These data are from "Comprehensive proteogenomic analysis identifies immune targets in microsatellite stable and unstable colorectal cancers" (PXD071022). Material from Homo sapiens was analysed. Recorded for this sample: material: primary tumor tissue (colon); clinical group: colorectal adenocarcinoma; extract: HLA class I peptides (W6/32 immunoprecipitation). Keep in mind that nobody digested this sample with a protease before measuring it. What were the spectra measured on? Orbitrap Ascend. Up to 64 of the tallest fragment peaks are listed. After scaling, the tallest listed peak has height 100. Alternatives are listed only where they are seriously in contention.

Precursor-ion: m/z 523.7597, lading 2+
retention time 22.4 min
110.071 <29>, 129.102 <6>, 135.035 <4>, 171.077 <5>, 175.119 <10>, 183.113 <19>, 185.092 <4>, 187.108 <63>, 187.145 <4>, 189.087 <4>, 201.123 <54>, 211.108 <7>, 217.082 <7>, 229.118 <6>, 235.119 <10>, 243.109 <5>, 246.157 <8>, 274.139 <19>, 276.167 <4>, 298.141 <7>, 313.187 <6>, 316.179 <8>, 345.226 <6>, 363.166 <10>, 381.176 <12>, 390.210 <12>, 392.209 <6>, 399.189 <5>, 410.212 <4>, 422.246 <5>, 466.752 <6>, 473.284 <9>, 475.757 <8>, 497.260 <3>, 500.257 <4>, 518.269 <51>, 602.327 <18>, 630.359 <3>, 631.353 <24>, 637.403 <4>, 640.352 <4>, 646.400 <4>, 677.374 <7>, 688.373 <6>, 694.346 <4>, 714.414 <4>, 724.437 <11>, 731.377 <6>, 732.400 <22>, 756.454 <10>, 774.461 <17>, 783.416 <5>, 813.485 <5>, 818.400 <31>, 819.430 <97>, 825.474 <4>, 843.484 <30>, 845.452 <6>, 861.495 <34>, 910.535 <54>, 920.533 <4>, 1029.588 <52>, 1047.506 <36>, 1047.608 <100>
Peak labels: 175.119 = y1; 246.157 = y2; 345.226 = y3; 473.284 = y4; 602.327 = y5; 731.377 = y6; 818.400 = y7; 229.118 = b2; 211.108 = b2-H2O; 298.141 = b3-H2O; 201.123 = a2
Suggested sequence: EVSEEQVAR
Assignment confidence: 0.99
PTMs: none
Formula: C42H71N13O18
Calculated mass: 1045.5040 Da
Precursor error: +0.8 ppm
Share of listed intensity explained: 16%
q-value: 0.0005
Protein match: Ubiquitin-associated domain-containing protein 2 (UBAC2, Q8NBM4)
Protein positions: 304-312
Observed mass: 1045.505 Da
Apparently also in the isolation window: EVSTIQNTR [z=2] - 276.167 = y2; 390.210 = y3; 518.269 = y4; 631.353 = y5; 732.400 = y6; 819.430 = y7